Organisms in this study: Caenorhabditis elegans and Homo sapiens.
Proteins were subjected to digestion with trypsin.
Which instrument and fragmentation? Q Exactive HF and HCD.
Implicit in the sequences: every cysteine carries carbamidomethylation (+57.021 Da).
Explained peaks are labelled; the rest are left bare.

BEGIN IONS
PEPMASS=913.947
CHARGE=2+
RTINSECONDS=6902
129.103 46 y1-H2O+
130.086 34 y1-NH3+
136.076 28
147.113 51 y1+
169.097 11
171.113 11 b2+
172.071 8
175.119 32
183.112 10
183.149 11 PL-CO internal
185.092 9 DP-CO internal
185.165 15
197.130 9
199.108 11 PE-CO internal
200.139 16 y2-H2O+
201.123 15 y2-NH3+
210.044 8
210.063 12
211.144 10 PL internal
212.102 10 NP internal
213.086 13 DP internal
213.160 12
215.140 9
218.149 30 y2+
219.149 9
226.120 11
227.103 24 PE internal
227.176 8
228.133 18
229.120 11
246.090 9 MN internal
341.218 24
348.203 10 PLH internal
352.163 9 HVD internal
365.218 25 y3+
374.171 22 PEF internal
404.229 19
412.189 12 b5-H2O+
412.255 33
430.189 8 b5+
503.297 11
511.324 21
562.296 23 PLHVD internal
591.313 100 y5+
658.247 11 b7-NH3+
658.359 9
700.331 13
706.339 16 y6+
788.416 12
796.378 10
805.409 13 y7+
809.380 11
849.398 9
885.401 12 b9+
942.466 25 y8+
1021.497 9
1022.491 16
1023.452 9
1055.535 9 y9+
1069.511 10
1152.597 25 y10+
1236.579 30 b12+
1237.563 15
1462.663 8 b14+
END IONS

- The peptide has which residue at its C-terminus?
  Lysine, K.

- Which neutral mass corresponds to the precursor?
  Multiplying (m/z − 1.00728) by 2 gives a neutral mass of 1825.879 Da.

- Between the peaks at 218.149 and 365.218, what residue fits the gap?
  The gap comes to 147.069. The residue that fits is phenylalanine (F), residue mass 147.068.

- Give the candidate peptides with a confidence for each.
    LGSGDMNPLHVDPEFAK [firm, 99%]

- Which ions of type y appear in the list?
  y1, y2, y3, y5, y6, y7, y8, y9 and y10.

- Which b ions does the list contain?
  b2, b5, b9, b12 and b14.